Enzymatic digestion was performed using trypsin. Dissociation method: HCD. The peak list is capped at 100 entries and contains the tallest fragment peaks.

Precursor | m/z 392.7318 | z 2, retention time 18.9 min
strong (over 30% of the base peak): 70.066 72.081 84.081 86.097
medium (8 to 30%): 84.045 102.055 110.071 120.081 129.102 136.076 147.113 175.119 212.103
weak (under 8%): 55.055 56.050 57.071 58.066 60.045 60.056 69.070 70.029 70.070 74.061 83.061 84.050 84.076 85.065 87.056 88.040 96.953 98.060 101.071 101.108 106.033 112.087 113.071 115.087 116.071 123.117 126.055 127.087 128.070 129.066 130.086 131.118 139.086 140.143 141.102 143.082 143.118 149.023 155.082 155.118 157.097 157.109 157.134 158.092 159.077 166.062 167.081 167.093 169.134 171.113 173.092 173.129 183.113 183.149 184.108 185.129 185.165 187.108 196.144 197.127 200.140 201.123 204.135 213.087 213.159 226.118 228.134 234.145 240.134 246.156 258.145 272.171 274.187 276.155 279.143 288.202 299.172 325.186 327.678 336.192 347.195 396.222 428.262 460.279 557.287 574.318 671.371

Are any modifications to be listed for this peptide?
No, there is none to report.

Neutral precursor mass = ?
The expression (m/z − 1.00728) × 2 evaluates to 783.449 Da.

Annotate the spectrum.
147.11 = y1 +K | 276.16 = y2 +E | 347.20 = y3 +A | 460.28 = y4 +I | 574.32 = y5 +N | 671.37 = y6 +P | 336.19 = y6++ | 325.19 = b3 +LPN | 129.10 = y1-H2O | 130.09 = y1-NH3 | 258.15 = y2-H2O | 557.29 = y5-NH3 | 327.68 = y6-NH3++ | 183.15 = a2 | 299.17 = int(NIA) | 396.22 = int(PNIA) | 70.07 = immonium P | 84.05 = immonium E-H2O | 84.08 = immonium K-NH3 | 86.10 = immonium L/I | 87.06 = immonium N | 101.11 = immonium K | 102.06 = immonium E

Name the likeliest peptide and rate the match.
LPNIAEK, probability 0.99

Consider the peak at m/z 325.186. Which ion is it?
Ion: b3. m/z: 325.186. Corresponds to the first 3 residues (LPN), charge 1+.

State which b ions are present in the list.
b3.